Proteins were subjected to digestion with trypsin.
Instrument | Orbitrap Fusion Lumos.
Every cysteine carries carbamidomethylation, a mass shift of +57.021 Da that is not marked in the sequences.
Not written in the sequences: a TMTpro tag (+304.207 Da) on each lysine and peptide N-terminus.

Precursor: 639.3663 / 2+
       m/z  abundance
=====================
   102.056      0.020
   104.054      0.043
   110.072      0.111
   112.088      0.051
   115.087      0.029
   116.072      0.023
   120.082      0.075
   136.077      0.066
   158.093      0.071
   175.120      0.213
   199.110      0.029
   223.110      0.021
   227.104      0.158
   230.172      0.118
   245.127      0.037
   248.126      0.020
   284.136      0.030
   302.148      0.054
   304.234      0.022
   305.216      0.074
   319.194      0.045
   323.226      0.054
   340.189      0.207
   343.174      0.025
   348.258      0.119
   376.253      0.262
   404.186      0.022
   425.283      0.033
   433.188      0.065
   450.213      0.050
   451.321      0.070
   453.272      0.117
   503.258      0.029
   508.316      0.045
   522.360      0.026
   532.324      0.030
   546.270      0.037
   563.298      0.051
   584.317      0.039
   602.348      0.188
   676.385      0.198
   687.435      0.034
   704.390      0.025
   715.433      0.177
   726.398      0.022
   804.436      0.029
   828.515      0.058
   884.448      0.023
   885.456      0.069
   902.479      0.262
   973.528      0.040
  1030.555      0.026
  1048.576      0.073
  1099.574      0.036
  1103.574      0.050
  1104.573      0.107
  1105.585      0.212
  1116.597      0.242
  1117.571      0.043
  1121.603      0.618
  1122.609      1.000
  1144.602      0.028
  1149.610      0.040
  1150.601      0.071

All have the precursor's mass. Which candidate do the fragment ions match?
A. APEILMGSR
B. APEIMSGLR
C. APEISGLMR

APEILMGSR, candidate A. Number of matched b and y ions: 9 for A, 7 for B and 7 for C.

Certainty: 98%
Assigned peaks: immonium E (102.06) | immonium M (104.05) | immonium R-NH3 (112.09) | y(1)-NH3 (158.09) | y(1) (175.12) | y(2)-NH3 (245.13) | y(3)-NH3 (302.15) | cleaved tag (305.22) | int PEI (340.19) | a(1) (348.26) | b(1) (376.25) | y(4)-NH3 (433.19) | y(4) (450.21) | int PEIL (453.27) | y(5)-NH3 (546.27) | y(5) (563.30) | b(3) (602.35) | y(6) (676.39) | a(4) (687.44) | b(4) (715.43) | b(5) (828.52) | y(8)-NH3 (885.46) | y(8) (902.48)